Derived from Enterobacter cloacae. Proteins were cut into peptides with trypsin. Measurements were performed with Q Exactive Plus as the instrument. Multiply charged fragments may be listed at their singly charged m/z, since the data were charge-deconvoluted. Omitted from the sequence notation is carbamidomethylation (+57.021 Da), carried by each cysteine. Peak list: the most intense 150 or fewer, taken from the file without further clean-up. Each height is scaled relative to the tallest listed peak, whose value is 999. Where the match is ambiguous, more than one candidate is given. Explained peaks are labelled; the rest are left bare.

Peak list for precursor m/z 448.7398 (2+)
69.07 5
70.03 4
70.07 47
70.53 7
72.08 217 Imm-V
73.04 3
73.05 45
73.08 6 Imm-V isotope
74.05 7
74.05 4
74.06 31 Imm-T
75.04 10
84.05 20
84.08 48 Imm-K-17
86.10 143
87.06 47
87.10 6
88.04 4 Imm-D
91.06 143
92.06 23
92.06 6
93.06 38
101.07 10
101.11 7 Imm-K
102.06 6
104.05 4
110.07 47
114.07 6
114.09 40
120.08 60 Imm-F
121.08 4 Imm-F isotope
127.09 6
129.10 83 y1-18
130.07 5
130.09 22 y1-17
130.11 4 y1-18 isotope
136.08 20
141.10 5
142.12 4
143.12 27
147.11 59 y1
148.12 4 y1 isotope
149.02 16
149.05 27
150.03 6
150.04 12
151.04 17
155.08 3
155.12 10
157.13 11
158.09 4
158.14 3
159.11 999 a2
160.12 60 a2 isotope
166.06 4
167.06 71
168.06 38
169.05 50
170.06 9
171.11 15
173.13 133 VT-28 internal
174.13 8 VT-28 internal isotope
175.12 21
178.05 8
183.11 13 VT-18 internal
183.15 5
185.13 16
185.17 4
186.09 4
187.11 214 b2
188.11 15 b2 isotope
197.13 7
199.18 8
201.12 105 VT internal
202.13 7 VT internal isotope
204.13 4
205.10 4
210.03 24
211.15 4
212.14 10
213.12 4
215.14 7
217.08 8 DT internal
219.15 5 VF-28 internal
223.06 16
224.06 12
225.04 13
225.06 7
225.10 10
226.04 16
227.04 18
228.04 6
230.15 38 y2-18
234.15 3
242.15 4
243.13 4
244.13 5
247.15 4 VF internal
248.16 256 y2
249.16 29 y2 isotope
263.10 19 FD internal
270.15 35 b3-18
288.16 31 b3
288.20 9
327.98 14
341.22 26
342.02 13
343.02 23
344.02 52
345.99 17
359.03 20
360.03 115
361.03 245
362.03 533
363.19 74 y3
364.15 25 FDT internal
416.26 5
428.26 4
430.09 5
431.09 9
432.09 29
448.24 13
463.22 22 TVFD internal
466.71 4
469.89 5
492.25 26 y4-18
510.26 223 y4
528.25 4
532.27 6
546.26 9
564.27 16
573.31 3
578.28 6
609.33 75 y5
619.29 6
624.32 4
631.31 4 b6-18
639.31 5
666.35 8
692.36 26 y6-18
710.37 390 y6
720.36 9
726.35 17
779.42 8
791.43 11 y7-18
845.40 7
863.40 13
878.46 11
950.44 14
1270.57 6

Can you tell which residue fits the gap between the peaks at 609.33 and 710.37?
The observed gap, 101.04, agrees with the residue mass of threonine (T), 101.05.

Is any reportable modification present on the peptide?
The answer is no.

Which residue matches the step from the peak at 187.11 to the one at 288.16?
The match is threonine (T): gap 101.05, residue mass 101.05.

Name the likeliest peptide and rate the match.
SVTVFDTK
Probability: 99%

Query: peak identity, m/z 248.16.
The signal at m/z 248.16 corresponds to y2, namely the last 2 residues (TK), charge 1+.

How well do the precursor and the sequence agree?
The mass error is -0.1 ppm, as the calculated m/z is 448.7398.